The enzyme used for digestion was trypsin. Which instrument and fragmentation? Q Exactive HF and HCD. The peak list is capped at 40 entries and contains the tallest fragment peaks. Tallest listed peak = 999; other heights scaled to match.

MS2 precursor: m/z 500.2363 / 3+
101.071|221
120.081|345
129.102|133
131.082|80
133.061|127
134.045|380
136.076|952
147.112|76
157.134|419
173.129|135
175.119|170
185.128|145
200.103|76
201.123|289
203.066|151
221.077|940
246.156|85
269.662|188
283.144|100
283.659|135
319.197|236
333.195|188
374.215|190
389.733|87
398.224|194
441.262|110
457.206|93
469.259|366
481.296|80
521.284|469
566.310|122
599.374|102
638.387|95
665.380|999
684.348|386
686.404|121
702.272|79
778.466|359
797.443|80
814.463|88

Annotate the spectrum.
175.119 -> y1 +R, 246.156 -> y2 +A, 374.215 -> y3 +Q, 521.284 -> y4 +F, 684.348 -> y5 +Y, 702.272 -> b7, 131.082 -> a2, 101.071 -> immonium Q, 120.081 -> immonium F, 136.076 -> immonium Y

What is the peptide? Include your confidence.
1) GTAQNDDIYFQAR - 99%

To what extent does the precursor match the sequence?
The calculated m/z comes out at 500.2355, for an error of +1.5 ppm.

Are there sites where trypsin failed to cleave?
No missed sites.